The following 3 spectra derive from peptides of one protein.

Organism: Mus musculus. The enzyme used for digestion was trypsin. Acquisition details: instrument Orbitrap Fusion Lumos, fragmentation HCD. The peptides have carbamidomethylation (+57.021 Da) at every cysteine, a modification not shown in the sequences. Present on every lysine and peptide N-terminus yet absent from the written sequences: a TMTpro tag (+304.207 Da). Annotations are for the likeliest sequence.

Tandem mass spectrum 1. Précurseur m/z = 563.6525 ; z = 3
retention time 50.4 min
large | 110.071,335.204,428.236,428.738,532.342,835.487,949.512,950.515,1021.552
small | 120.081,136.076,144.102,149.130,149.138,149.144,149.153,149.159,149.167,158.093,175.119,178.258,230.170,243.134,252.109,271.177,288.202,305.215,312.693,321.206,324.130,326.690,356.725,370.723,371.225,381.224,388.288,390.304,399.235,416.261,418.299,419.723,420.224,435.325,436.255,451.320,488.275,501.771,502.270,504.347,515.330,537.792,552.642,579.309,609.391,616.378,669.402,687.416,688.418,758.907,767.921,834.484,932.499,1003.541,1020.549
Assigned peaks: 175.119 y1+, 288.202 y2+, 416.261 y3+, 515.330 y4+, 616.378 y5+, 687.416 y6+, 834.484 y7+, 949.512 y8+, 1020.549 y9+, 579.309 y10++, 418.299 b1+, 532.342 b2+, 669.402 b3+, 335.204 b3++, 370.723 b4++, 428.236 b5++, 501.771 b6++, 158.093 y1-NH3+, 271.177 y2-NH3+, 399.235 y3-NH3+, 502.270 y9-NH3++, 326.690 b3-NH3++, 419.723 b5-NH3++, 390.304 a1+, 504.347 a2+, 252.109 int(NH), 324.130 int(HAD), 110.071 imm(H), 120.081 imm(F), 305.215 whole tag
Best hit: INHADFATVQLR, 0.99

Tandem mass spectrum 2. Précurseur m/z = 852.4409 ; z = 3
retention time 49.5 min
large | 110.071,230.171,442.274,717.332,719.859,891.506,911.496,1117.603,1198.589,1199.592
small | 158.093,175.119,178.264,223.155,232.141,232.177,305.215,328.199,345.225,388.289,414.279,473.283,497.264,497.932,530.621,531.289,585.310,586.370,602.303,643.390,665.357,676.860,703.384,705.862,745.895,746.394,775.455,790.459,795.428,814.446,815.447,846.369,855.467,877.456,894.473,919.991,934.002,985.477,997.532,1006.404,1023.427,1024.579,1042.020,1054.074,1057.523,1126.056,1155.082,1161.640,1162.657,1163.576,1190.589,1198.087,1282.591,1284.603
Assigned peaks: 175.119 y1+, 232.141 y2+, 345.225 y3+, 473.283 y4+, 586.370 y5+, 643.390 y6+, 790.459 y7+, 891.506 y8+, 1117.603 y10+, 775.455 y11++, 855.467 y12++, 919.991 y13++, 1057.523 y15++, 442.274 b1+, 602.303 b2+, 717.332 b3+, 846.369 b4+, 1006.404 b5+, 719.859 b6++, 985.477 b11++, 1042.020 b12++, 158.093 y1-NH3+, 328.199 y3-NH3+, 414.279 a1+, 110.071 imm(H), 305.215 whole tag
Best hit: HCDECKPETFGLQLGR, 0.99
Another precursor seems to contribute: GCGPEKDHVYLQLHHLPPEQLATR, 4+, precursor 851.71. Ions: 814.446 y7+, 911.496 y8+, 1024.579 y9+, 1161.640 y10+

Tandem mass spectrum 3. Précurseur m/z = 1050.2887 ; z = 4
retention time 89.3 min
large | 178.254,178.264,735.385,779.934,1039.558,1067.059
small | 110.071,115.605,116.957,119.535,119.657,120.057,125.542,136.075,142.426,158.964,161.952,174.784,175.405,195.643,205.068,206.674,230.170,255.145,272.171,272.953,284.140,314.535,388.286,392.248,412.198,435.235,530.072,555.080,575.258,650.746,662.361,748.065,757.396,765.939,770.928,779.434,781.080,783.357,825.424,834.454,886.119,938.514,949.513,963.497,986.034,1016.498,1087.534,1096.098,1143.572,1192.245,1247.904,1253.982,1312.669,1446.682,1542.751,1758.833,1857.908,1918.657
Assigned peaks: 272.171 y2+, 435.235 y3+, 662.361 y5+, 825.424 y6+, 938.514 y7+, 1039.558 y8+, 1312.669 y10+, 1542.751 y12+, 1758.833 y14+, 1857.908 y15+, 392.248 b1+, 735.385 b4+, 834.454 b5+, 963.497 b6+, 779.934 b8++, 1067.059 b12++, 757.396 b13+++, 781.080 b14+++, 886.119 b17+++, 1087.534 b22+++, 255.145 y2-NH3+, 770.928 b8-H2O++, 284.140 int(PW), 412.198 int(PWQ), 575.258 int(PWQY), 783.357 int(PWQYHA), 110.071 imm(H), 136.075 imm(Y)
Best hit: SLDDVEYKPWQYHAVTDTECLTLYNIYPR, 0.99

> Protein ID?
Laminin subunit alpha-2 (Lama2, Q60675).